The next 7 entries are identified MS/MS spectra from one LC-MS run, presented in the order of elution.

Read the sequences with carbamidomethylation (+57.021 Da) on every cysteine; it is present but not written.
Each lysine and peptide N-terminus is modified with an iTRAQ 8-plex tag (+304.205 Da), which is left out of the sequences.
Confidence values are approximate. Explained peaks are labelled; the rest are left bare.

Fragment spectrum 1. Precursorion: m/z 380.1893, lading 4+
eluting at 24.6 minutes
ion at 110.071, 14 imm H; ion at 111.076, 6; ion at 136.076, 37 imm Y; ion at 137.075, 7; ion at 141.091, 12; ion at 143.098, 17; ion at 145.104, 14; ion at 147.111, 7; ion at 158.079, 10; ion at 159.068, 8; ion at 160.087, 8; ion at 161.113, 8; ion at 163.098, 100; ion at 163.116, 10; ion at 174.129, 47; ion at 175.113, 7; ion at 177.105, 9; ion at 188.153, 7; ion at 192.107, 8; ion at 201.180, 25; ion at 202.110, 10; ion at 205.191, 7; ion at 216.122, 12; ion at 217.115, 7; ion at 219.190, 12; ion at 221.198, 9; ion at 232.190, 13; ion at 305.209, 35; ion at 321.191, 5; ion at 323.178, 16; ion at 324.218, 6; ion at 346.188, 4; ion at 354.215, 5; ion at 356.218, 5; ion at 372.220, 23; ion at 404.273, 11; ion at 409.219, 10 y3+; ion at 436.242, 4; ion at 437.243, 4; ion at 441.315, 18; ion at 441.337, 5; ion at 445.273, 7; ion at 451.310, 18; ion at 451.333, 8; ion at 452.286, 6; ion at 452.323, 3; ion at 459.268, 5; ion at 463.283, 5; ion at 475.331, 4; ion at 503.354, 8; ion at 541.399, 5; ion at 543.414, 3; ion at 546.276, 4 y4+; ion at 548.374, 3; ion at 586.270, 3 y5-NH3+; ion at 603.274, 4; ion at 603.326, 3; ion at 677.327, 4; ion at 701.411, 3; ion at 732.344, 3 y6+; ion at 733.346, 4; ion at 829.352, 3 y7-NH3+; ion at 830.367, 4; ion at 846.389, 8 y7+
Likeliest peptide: YGFNEGHSFR
Conf.: 90%
Modified residues: only the fixed ones
Molecular formula: C62[13C]7H96N19[15N]O19
Precursor mass error: -5.6 ppm
Protein: Large ribosomal subunit protein uL15m (MRPL15, A0ABI7Y5R3)
Protein positions: 81-90
Observed mass: 1516.728 Da

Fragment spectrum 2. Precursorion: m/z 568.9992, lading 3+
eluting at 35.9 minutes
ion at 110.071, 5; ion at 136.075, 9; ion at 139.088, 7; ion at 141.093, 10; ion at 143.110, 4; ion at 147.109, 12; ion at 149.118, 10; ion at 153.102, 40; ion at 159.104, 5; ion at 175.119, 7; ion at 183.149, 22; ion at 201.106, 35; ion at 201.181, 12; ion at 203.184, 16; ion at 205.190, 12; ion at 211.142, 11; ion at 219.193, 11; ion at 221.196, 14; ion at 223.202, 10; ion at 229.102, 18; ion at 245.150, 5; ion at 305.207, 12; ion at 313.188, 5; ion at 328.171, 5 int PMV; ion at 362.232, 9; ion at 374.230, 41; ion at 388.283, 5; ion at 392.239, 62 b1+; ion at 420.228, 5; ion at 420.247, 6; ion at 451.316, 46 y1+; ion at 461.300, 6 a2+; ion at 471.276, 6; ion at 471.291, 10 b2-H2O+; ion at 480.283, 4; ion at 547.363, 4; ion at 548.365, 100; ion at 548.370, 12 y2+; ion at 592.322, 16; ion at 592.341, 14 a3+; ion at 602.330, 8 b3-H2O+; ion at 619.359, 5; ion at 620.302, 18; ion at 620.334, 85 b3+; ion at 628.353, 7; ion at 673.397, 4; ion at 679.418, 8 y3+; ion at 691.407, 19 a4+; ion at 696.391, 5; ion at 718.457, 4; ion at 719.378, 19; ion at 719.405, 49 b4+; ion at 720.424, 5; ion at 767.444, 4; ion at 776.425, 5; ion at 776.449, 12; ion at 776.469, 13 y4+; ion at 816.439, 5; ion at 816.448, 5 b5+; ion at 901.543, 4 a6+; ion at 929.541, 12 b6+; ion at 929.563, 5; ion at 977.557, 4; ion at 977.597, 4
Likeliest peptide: SPMVPLPMPK
Conf.: 99%
Modified residues: only the fixed ones
Molecular formula: C64[13C]14H133N17[15N]2O18S2
Precursor mass error: -10.0 ppm
Protein: Choline/carnitine acyltransferase domain-containing protein (CRAT, A0ABI7XV32)
Protein positions: 370-379
Observed mass: 1703.976 Da

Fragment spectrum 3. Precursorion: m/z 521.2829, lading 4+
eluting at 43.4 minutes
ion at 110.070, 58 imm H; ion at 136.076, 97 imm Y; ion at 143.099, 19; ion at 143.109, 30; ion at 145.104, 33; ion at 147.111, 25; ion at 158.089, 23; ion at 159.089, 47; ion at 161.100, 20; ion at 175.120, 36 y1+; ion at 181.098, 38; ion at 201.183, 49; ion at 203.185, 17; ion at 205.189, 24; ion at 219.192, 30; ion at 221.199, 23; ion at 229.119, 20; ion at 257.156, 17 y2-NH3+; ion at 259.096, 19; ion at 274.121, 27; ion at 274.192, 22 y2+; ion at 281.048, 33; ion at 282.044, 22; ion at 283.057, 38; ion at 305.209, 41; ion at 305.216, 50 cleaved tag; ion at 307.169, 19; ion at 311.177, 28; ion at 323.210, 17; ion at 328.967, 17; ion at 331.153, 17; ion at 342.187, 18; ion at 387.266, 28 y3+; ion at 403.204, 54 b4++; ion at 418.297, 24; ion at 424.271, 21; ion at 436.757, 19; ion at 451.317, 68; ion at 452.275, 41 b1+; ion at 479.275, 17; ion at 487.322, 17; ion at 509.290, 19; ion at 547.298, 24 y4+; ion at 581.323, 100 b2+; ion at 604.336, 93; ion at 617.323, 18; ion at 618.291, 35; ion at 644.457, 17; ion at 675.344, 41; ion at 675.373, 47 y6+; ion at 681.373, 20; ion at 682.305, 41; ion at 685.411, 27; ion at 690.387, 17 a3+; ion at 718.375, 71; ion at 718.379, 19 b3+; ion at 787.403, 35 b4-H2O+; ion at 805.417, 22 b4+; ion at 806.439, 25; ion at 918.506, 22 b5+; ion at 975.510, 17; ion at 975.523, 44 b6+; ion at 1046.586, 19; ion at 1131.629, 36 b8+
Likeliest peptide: FEHSLGVGYLAGCLVR
Conf.: 99%
Modified residues: only the fixed ones
Molecular formula: C87[13C]7H148N25[15N]O25S
Precursor mass error: -0.5 ppm
Protein: Deoxynucleoside triphosphate triphosphohydrolase SAMHD1 (SAMHD1, A0ABI8AJ15)
Protein positions: 165-180
Observed mass: 2081.102 Da

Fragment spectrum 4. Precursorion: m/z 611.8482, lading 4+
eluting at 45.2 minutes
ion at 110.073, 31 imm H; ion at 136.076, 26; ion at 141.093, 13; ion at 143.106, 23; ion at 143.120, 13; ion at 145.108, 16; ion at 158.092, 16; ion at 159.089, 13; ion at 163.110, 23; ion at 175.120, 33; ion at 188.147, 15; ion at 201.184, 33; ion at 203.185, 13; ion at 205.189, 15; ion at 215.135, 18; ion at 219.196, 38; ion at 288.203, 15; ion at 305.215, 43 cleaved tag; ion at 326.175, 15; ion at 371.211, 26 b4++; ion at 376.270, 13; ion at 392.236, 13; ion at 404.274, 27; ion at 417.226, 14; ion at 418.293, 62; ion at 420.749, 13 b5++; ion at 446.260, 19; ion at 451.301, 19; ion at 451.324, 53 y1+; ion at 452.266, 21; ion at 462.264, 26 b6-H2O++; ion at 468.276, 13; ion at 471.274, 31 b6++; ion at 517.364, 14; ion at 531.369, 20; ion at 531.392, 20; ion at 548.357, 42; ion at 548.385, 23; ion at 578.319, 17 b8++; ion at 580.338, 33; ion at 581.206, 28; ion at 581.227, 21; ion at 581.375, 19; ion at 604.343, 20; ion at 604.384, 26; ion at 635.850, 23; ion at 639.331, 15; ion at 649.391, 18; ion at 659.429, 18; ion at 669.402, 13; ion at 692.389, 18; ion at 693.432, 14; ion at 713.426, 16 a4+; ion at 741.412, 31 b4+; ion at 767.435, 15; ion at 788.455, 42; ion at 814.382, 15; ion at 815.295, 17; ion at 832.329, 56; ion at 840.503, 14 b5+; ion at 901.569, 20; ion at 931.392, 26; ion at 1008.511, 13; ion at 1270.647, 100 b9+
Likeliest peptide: GLEHVTVDDLVAEITPK
Conf.: 90%
Modified residues: only the fixed ones
Molecular formula: C95[13C]14H182N26[15N]2O34
Precursor mass error: -6.0 ppm
Protein: Transcription and mRNA export factor ENY2 (ENY2, A0ABI7WH25)
Protein positions: 101-117
Observed mass: 2443.364 Da

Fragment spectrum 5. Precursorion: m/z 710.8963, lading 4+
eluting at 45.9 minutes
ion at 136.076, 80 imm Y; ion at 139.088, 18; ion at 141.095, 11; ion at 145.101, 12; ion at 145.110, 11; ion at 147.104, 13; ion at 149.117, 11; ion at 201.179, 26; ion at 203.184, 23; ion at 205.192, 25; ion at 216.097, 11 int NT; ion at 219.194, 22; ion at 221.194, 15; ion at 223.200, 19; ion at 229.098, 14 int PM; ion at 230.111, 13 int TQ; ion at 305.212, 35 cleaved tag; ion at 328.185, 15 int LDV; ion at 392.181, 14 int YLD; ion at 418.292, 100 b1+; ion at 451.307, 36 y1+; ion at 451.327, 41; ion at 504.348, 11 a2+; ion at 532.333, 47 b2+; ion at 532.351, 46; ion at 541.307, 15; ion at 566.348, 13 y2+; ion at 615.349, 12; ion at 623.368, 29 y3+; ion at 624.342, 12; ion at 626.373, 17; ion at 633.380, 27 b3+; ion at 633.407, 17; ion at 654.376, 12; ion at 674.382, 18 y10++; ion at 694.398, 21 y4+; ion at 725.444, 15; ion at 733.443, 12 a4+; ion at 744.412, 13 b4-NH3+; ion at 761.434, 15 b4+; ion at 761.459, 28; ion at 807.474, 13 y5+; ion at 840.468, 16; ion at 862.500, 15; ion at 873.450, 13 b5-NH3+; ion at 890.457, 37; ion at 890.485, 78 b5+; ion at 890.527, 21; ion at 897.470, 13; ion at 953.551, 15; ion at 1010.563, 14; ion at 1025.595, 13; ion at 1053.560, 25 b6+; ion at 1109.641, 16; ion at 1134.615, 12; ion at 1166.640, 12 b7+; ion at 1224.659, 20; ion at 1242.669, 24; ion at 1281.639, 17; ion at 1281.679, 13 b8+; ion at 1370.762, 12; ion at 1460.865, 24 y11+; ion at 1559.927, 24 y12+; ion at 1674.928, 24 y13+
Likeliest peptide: INTQEYLDVLGRPMVLAGDK
Conf.: 99%
Modified residues: only the fixed ones
Molecular formula: C112[13C]14H210N32[15N]2O37S
Precursor mass error: -5.8 ppm
Protein: VWFA domain-containing protein (CACNA2D1, A0ABI7YA92)
Protein positions: 421-440
Observed mass: 2839.556 Da

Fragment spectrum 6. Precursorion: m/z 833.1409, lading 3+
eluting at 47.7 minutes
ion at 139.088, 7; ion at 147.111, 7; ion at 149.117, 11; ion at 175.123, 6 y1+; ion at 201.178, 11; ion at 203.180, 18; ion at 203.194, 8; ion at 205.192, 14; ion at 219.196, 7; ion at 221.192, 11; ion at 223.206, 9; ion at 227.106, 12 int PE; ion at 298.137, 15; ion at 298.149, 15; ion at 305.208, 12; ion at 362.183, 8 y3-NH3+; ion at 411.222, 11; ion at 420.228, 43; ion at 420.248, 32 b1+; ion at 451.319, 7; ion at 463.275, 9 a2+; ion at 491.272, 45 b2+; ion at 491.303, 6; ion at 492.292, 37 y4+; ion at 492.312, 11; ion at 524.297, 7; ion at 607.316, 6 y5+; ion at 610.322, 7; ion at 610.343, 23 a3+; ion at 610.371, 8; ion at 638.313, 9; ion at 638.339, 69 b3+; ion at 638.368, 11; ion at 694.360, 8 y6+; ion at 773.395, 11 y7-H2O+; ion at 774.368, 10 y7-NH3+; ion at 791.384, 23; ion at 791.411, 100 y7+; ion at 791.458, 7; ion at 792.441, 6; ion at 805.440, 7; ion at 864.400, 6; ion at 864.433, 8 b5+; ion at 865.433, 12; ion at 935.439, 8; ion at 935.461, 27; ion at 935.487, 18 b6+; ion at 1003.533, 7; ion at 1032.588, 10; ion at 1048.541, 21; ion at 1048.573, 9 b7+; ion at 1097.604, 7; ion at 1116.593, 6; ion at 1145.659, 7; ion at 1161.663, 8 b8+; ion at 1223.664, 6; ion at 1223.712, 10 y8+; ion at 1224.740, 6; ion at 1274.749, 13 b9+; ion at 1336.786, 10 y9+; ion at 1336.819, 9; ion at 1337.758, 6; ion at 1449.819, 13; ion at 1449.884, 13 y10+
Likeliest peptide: DAFPEAIIIKPSDIFGR
Conf.: 99%
Modified residues: only the fixed ones
Molecular formula: C102[13C]14H185N27[15N]2O31
Precursor mass error: -7.7 ppm
Protein: NADH dehydrogenase [ubiquinone] 1 alpha subcomplex subunit 9, mitochondrial (NDUFA9, A0ABI7ZGA4)
Protein positions: 199-215
Observed mass: 2496.401 Da

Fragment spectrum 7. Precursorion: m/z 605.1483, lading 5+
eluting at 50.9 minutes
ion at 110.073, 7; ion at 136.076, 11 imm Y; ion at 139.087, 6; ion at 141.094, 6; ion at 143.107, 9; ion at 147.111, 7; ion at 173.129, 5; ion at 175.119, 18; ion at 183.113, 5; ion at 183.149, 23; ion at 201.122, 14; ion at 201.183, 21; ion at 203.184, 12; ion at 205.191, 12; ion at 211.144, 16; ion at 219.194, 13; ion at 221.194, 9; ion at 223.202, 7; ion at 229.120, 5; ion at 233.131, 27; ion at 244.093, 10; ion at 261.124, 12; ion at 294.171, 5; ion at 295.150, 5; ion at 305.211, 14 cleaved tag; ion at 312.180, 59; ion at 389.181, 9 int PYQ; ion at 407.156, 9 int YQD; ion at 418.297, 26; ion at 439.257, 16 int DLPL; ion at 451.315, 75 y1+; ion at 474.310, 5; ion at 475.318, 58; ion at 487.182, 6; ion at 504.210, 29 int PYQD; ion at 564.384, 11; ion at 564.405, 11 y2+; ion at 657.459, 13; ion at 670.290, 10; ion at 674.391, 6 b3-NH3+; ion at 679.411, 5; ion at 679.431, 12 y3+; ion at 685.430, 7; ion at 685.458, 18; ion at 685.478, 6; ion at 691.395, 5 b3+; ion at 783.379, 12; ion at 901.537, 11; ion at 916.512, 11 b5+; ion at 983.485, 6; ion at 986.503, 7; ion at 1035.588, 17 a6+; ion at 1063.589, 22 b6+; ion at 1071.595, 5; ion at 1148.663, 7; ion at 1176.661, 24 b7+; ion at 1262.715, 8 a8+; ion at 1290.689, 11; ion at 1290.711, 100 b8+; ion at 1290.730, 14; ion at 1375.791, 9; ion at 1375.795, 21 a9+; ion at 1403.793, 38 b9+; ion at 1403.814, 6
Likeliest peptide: TERPQFLNLPYQDLPLLDIK
Conf.: 90%
Modified residues: only the fixed ones
Molecular formula: C126[13C]14H225N33[15N]2O38
Precursor mass error: -3.6 ppm
Protein: GP-PDE domain-containing protein (GDPD2, A0ABI7WV58)
Protein positions: 447-466
Observed mass: 3020.705 Da

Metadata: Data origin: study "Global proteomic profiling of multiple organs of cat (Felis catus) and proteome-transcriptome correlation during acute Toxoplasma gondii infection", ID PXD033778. The sample comes from Felis catus. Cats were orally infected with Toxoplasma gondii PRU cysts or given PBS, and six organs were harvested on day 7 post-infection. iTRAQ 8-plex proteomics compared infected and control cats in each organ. Recorded for this sample: time: 7 days post-infection. The proteins had been digested by trypsin. The instrument used was TripleTOF 5600.